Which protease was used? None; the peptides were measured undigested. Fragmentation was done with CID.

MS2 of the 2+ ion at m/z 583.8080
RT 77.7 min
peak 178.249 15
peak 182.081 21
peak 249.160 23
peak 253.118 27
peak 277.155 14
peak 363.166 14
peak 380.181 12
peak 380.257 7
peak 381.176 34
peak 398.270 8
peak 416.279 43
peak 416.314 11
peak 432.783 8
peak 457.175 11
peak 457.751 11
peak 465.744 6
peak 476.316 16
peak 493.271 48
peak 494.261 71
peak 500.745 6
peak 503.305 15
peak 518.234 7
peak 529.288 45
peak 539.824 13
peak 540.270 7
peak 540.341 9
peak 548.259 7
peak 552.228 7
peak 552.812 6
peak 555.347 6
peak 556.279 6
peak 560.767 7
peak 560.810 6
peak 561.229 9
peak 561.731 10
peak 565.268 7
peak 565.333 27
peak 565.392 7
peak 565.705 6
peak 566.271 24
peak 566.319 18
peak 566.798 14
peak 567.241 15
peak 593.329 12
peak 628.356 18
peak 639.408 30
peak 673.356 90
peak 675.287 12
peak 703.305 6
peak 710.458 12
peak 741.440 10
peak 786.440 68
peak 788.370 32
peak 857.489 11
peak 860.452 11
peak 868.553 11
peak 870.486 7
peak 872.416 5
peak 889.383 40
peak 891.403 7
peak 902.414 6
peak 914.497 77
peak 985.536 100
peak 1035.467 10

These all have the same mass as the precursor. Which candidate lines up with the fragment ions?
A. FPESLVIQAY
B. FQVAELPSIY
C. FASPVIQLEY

Answer: A (FPESLVIQAY). Looking at matched b and y ions, we get 9 for A, 2 for B and 2 for C.

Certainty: very high, 99%
Peak labels: [(182.081, "y1"), (253.118, "y2"), (363.166, "y3-H2O"), (381.176, "y3"), (494.261, "y4"), (556.279, "b5-H2O"), (593.329, "y5"), (673.356, "b6"), (786.440, "b7"), (914.497, "b8"), (985.536, "b9")]
Probable co-eluting peptide: ALLELVPWRA, charge 2, m/z 584.35; its peaks: y4 529.288, b5 540.341, y5 628.356, b6 639.408, y6 741.440, y7 870.486